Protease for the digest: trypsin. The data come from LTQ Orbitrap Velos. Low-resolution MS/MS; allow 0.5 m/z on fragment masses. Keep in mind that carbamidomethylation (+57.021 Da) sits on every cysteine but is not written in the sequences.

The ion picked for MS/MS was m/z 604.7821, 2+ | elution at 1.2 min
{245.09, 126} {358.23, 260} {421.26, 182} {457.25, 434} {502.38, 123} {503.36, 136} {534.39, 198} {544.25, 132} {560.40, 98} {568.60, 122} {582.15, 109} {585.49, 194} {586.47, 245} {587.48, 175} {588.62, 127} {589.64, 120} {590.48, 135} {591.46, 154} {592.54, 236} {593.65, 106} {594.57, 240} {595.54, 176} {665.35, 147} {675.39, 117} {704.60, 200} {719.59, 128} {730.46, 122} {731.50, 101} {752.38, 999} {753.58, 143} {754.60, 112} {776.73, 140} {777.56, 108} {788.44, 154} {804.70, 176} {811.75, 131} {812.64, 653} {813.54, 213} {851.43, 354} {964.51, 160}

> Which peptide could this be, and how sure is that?
DELVSMLMDR
Confidence in the match: 99%

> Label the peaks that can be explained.
ion	m/z
b2	245.09
b3	358.23
y3	421.26
b4	457.25
y4	534.39
b5	544.25
y5	665.35
b6	675.39
y6	752.38
y6 isotope	753.58
b7	788.44
y7	851.43
y8	964.51

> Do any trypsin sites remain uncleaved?
There are none.

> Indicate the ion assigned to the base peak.
That peak, m/z 752.38, is y6: the last 6 residues (SMLMDR), charge 1+.

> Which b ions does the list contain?
b2, b3, b4, b5, b6 and b7.